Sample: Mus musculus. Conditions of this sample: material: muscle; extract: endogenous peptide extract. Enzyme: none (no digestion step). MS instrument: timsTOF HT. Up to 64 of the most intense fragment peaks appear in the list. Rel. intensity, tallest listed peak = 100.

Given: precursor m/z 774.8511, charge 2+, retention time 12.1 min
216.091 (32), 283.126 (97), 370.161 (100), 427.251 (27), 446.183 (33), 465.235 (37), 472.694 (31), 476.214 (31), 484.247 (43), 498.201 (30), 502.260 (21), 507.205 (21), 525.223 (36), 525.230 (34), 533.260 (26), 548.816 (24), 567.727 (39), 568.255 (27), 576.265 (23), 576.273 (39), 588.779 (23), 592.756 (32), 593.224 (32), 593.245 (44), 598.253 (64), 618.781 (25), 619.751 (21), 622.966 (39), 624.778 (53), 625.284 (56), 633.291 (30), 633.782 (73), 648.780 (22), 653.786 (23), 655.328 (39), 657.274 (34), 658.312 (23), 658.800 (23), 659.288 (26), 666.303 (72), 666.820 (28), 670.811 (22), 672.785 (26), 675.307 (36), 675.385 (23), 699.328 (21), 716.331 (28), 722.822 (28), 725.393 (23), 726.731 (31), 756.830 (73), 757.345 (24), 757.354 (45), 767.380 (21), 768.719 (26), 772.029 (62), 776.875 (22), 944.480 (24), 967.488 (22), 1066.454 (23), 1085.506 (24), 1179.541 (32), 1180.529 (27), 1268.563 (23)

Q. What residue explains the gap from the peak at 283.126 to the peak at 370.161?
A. Spacing 87.035 -> serine (S), residue mass 87.032.

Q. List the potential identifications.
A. SQM[Oxidation]TETRESLSTY
Estimated probability: 98%

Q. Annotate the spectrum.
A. y3 at 370.161 | y2 at 283.126 | b11^2 at 633.782 | b11-17^2 at 625.284 | b11-18^2 at 624.778 | y4-18 at 465.235 | b9-17^2 at 525.223 | b12-18^2 at 675.307 | b5 at 593.224 | b10 at 1179.541 | y12-17^2 at 722.822 | y9 at 1085.506 | y11-17^2 at 658.800 | b9 at 1066.454 | y6 at 699.328

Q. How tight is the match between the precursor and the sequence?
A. Theoretical m/z = 774.8460, thus error = +6.6 ppm.

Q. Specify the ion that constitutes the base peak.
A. The annotation at m/z 370.161 is y3, which stands for the last 3 residues (STY), charge 1+.